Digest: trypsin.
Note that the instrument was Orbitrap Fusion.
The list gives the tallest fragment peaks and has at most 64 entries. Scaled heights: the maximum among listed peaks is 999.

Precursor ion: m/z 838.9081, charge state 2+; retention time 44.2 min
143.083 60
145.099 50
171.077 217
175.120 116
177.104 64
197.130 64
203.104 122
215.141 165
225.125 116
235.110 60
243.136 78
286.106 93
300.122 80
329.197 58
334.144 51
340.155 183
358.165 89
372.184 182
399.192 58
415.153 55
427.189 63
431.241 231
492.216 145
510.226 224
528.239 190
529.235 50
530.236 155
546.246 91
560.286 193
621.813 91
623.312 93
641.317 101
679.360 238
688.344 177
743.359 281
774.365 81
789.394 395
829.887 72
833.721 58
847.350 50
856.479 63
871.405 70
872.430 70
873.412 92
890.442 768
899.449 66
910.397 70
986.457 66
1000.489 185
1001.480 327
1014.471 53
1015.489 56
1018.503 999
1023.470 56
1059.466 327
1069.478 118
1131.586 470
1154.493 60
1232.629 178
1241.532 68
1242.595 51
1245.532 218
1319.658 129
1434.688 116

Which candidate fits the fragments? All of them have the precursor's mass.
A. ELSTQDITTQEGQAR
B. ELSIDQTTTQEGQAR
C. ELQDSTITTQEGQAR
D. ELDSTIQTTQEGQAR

Final answer: D, ELDSTIQTTQEGQAR. Matched b and y ions stand at 8 for A, 8 for B, 8 for C and 14 for D.

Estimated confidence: 0.99
Assigned peaks: y1 (175.12), internal TT (203.10), a2 (215.14), b2-H2O (225.13), b2 (243.14), b3-H2O (340.16), b3 (358.17), b4-H2O (427.19), y4 (431.24), b5-H2O (528.24), b5 (546.25), y5 (560.29), b6-H2O (641.32), y6 (688.34), y7 (789.39), b8-NH3 (871.41), y8-H2O (872.43), y8-NH3 (873.41), y8 (890.44), y9-H2O (1000.49), y9-NH3 (1001.48), y9 (1018.50), y10 (1131.59), y11 (1232.63), y12 (1319.66), y13 (1434.69)